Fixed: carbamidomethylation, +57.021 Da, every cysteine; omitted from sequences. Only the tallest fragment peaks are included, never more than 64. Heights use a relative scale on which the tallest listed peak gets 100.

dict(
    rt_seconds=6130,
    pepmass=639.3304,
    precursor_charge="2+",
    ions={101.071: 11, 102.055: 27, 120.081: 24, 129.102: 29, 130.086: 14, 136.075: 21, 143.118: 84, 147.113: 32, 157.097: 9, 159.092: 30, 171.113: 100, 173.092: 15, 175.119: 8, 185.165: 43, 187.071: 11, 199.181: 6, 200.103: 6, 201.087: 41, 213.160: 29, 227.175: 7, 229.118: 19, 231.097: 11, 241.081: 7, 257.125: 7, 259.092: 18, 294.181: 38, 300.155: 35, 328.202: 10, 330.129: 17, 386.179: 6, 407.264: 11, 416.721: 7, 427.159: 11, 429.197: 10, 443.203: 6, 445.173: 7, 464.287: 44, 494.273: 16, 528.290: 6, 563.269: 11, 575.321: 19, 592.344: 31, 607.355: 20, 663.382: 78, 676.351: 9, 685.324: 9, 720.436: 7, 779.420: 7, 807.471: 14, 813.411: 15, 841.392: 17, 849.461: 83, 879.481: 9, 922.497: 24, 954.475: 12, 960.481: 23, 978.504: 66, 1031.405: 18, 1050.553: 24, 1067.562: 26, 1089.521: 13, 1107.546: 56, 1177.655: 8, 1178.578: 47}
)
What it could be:
1) VAEEWAQGIFK: 99%
Mods: none
Chemical formula: C60H88N14O17
Mass error: +0.8 ppm
Protein: Argininosuccinate lyase (Asl, P20673)
Position in protein: 70-80
Annotation: 147.113 is y1 +K; 294.181 is y2 +F; 407.264 is y3 +I; 464.287 is y4 +G; 592.344 is y5 +Q; 663.382 is y6 +A; 849.461 is y7 +W; 978.504 is y8 +E; 1107.546 is y9 +E; 1178.578 is y10 +A; 171.113 is b2 +VA; 300.155 is b3 +E; 429.197 is b4 +E; 129.102 is y1-H2O; 130.086 is y1-NH3; 575.321 is y5-NH3; 416.721 is y7-NH3^2+; 143.118 is a2; 173.092 is AE-CO internal; 200.103 is AQ internal; 201.087 is AE internal; 231.097 is EE-CO internal; 241.081 is EE-H2O internal; 257.125 is AQG internal; 259.092 is EE internal; 330.129 is AEE internal; 386.179 is WAQ internal; 427.159 is EEW-H2O internal; 443.203 is WAQG internal; 445.173 is EEW internal; 101.071 is Q immonium; 102.055 is E immonium; 120.081 is F immonium; 159.092 is W immonium

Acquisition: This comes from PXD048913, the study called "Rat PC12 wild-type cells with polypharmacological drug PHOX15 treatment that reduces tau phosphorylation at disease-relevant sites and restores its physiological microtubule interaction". The sample was taken from Rattus norvegicus. Proteins were subjected to digestion with trypsin. The instrument used was Q Exactive.